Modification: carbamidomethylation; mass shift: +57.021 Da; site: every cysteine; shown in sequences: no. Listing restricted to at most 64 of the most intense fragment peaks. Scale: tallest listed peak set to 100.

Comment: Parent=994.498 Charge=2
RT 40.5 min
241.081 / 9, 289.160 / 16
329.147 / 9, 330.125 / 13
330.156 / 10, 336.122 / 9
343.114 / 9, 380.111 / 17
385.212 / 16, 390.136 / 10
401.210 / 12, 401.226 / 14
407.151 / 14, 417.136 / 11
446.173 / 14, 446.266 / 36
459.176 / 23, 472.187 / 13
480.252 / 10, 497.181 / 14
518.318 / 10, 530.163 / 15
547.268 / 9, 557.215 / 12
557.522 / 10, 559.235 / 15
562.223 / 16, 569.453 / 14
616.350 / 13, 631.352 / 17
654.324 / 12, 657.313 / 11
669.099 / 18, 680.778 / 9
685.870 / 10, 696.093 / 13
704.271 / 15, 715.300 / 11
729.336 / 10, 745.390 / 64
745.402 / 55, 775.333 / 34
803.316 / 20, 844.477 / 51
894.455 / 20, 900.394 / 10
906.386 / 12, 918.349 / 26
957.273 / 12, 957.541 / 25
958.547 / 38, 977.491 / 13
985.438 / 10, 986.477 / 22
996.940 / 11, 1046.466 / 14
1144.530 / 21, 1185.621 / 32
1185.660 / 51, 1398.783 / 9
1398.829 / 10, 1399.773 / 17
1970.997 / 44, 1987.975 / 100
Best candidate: AEEEMGGVDILVNNAGITR
Conf.: 0.99
Modifications: none
Calculated monoisotopic mass: 1986.9681 Da
Share of listed intensity explained: 43%
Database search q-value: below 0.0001
From protein: 3-oxoacyl-[acyl-carrier-protein] reductase (fabG, Q57EQ9)
Species: Brucella abortus
Assignments:
1987.975 → parent
745.390 → y7
844.477 → y8
1185.660 → y11
446.266 → y4
775.333 → a8
918.349 → b9
957.541 → y9
459.176 → b4
1144.530 → b11
894.455 → y17^2+
803.316 → b8
631.352 → y6
330.125 → b3
390.136 → int(EEM)
329.147 → int(GGVD)
1398.783 → y14

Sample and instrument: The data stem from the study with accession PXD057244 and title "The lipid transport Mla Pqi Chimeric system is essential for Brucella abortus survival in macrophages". organism=Brucella abortus. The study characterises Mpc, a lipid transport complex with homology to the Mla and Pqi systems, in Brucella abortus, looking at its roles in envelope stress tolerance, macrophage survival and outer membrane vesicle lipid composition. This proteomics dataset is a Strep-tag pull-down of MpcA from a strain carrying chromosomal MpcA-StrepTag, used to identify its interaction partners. Sample details: material: cell lysate; extract: Strep-tag affinity pull-down of MpcA (MagStrep XT beads). The proteins had been digested by trypsin. Acquisition instrument: timsTOF Pro.